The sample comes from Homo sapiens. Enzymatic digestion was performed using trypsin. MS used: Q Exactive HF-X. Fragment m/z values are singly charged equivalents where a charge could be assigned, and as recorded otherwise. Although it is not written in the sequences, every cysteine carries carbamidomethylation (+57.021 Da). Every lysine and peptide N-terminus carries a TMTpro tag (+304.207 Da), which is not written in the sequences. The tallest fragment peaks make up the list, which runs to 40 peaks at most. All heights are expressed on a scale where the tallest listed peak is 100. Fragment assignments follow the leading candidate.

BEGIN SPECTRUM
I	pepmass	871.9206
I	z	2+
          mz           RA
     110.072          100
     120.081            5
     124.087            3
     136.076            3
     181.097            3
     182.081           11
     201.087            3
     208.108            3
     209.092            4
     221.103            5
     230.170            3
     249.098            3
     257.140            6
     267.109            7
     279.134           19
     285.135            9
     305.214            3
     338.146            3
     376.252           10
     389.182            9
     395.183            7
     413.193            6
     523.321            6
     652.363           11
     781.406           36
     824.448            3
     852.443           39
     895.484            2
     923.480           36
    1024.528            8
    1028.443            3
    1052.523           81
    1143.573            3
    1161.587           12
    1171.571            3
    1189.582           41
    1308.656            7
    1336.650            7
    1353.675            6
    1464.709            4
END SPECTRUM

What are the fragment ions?
- 182.081: y1
- 279.134: y2
- 376.252: b1
- 523.321: b2
- 652.363: b3
- 781.406: b4
- 852.443: b5
- 923.480: b6
- 1052.523: b7
- 1189.582: b8
- 1336.650: b9
- 1464.709: b10
- 389.182: y3-H2O
- 1171.571: b8-H2O
- 824.448: a5
- 895.484: a6
- 1024.528: a7
- 1161.587: a8
- 1308.656: a9
- 201.087: internal-EA
- 249.098: internal-EH-H2O
- 257.140: internal-HF-CO
- 267.109: internal-EH
- 285.135: internal-HF
- 338.146: internal-AEH
- 413.193: internal-HFQ
- 110.072: H immonium
- 120.081: F immonium
- 136.076: Y immonium
- 305.214: intact tag

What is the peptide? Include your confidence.
AFEEAAEHFQPY
Match confidence: 99%